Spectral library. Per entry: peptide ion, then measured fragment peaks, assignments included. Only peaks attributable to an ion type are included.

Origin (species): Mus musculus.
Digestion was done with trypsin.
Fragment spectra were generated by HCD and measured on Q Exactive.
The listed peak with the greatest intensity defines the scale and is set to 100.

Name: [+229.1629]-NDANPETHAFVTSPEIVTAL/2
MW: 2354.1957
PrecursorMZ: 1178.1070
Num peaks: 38
102.055 5 E immonium
110.072 79 H immonium
120.081 11 F immonium
203.139 4 y2
230.170 49 intact tag
296.124 5 int. SPE-H2O
310.139 7 int. PET-H2O
310.152 7 int. THA
314.135 16 int. SPE
316.219 4 a1
328.150 6 int. PET
340.187 43 int. PEI
344.213 16 b1
356.172 5 int. HAF
427.219 4 int. SPEI
439.255 7 int. PEIV
459.240 66 b2
530.278 22 b3
616.325 12 a4
627.291 8 b4-NH3
644.321 100 b4
654.813 6 b10-H2O^2
655.313 8 b10-H2O^2 iso1
663.817 76 b10^2
713.351 27 b11^2
741.374 5 b5
754.870 19 b12-H2O^2
798.387 7 b13-H2O^2
807.392 4 b13^2
842.419 6 a6
870.416 43 b6
920.439 6 b15^2
920.942 9 b15^2 iso1
943.466 5 a7
953.453 29 b7-H2O
971.463 43 b7
1108.521 11 b8
1326.630 6 b10
Confidence: firm

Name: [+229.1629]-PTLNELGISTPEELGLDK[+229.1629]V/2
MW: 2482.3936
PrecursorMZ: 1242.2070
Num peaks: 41
171.113 1 int. LG
181.097 2 int. TP-H2O
199.108 4 int. TP
227.102 8 int. PE
228.134 1 int. LN
230.170 100 intact tag
356.145 3 int. PEE
400.276 14 a2
410.260 7 b2-H2O
428.271 28 b2
457.332 1 y2-H2O
475.344 83 y2
513.359 9 a3
523.343 6 b3-H2O
541.355 15 b3
590.371 10 y3
627.403 5 a4
643.399 1 int. GLDK[+229.1629]
655.398 21 b4
703.457 2 y4
756.444 14 a5
760.476 14 y5
784.439 38 b5
873.559 8 y6
897.525 15 b6
937.527 1 b7-NH3
954.545 29 b7
1002.602 5 y7
1039.633 4 a8
1067.630 10 b8
1126.670 1 a9
1131.644 1 y8
1136.653 2 b9-H2O
1154.657 4 b9
1228.702 11 y9
1233.684 2 precursor-NH3^2
1237.695 4 b10-H2O
1329.741 2 y10
1416.779 7 y11
1586.875 3 y13
1587.879 4 y13 iso1
Confidence: firm

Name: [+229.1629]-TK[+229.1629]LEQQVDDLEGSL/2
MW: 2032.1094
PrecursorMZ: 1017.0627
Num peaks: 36
132.102 6 y1
145.061 2 int. GS
187.071 2 int. EG
201.124 9 y2-H2O
215.140 3 int. LE-CO
219.134 5 y2
229.119 2 int. DL
230.170 30 intact tag
243.134 5 int. LE
258.145 2 y3-H2O
303.224 2 a1
330.130 4 int. VDD
331.218 5 b1
344.145 2 int. DDL
643.398 17 b7^2
660.481 2 a2
688.476 9 b2
691.907 3 b8-H2O^2
692.401 5 b8-NH3^2
700.911 39 b8^2
749.419 8 b9-H2O^2
749.915 14 b9-NH3^2
758.425 100 b9^2
773.565 2 a3
801.560 7 b3
806.456 2 b10-NH3^2
814.967 10 b10^2
870.484 2 b11-H2O^2
879.489 6 b11^2
902.613 3 a4
908.002 2 b12^2
930.604 11 b4
1058.661 7 b5
1186.725 5 b6
1515.836 2 b9
1516.847 2 b9 iso1
Confidence: firm

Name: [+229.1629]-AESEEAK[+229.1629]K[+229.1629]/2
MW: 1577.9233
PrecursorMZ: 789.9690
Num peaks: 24
230.171 100 intact tag
273.213 5 a1
301.208 11 b1
376.276 16 y1
402.256 5 a2
430.251 14 b2
489.289 2 a3
517.282 2 b3
575.351 2 y6^2
618.332 2 a4
639.868 1 y7^2
640.371 2 y7^2 iso1
646.324 6 b4
733.536 6 y2
747.377 2 a5
775.371 9 b5
780.965 5 precursor-H2O^2
804.572 12 y3
846.404 2 b6
933.614 5 y4
1044.653 2 y5-H2O
1149.694 5 y6
1203.660 2 b7
1278.733 2 y7
Confidence: firm